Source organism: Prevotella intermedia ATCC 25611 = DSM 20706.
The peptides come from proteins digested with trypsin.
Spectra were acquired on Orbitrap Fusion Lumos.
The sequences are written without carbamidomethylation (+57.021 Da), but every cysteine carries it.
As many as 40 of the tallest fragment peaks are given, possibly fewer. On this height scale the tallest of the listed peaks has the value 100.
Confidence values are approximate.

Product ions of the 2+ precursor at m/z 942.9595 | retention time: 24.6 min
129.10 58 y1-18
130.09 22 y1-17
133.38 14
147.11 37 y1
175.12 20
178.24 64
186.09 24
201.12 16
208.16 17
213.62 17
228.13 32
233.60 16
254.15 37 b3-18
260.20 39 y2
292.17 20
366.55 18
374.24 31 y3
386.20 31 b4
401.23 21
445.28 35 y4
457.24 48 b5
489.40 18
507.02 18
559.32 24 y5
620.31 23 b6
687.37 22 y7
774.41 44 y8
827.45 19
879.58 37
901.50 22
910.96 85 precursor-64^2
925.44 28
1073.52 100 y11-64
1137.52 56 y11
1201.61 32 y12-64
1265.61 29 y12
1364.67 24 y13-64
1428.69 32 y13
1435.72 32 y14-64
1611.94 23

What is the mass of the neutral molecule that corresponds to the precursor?
1883.904 Da, i.e. (m/z − 1.00728) × 2.

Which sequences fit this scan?
ASLNAYKSM(+15.99)ESGANANLK
Assignment confidence: 99%

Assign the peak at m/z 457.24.
m/z 457.24 is b5: the first 5 residues (ASLNA), charge 1+.

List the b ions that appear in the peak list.
b4, b5 and b6.

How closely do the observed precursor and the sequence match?
theoretical_mz=942.9596; error=-0.1 ppm.

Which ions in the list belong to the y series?
y1, y2, y3, y4, y5, y7, y8, y11, y12 and y13.